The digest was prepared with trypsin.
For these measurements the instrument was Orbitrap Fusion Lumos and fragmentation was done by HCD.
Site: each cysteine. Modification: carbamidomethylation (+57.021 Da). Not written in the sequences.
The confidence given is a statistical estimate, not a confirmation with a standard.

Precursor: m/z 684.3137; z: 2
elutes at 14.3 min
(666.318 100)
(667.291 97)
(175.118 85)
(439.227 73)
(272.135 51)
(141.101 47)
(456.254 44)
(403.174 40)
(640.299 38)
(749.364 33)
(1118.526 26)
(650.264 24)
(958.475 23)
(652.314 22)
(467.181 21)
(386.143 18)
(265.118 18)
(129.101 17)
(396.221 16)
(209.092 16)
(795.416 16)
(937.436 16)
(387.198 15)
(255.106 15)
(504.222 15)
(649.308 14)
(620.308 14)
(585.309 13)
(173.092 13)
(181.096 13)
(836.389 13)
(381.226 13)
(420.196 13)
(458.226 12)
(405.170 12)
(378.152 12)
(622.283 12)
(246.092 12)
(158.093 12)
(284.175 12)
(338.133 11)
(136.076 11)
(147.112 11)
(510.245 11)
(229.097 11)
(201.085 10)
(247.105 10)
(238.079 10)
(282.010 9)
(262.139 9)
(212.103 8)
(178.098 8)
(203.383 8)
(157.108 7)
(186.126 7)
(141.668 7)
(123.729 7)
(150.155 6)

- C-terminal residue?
  R = arginine.

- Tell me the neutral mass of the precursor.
  Taking the proton mass 1.00728 off the m/z and then multiplying by 2 gives 1366.613 Da.

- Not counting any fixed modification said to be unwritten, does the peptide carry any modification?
  No modifications to list.

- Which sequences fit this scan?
  AETETSPGHAPDR
Confidence: confident

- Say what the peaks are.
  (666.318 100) ?
(667.291 97) ?
(175.118 85) y1
(439.227 73) ?
(272.135 51) y2-H2O
(141.101 47) ?
(456.254 44) ?
(403.174 40) ?
(640.299 38) ?
(749.364 33) y7
(1118.526 26) ?
(650.264 24) ?
(958.475 23) ?
(652.314 22) y6
(467.181 21) ?
(386.143 18) ?
(265.118 18) ?
(129.101 17) ?
(396.221 16) ?
(209.092 16) ?
(795.416 16) ?
(937.436 16) y9
(387.198 15) y3
(255.106 15) ?
(504.222 15) ?
(649.308 14) ?
(620.308 14) ?
(585.309 13) ?
(173.092 13) a2
(181.096 13) ?
(836.389 13) y8
(381.226 13) ?
(420.196 13) ?
(458.226 12) y4
(405.170 12) ?
(378.152 12) ?
(622.283 12) ?
(246.092 12) ?
(158.093 12) y1-NH3
(284.175 12) ?
(338.133 11) ?
(136.076 11) ?
(147.112 11) ?
(510.245 11) ?
(229.097 11) ?
(201.085 10) b2
(247.105 10) ?
(238.079 10) ?
(282.010 9) ?
(262.139 9) ?
(212.103 8) ?
(178.098 8) ?
(203.383 8) ?
(157.108 7) y1-H2O
(186.126 7) ?
(141.668 7) ?
(123.729 7) ?
(150.155 6) ?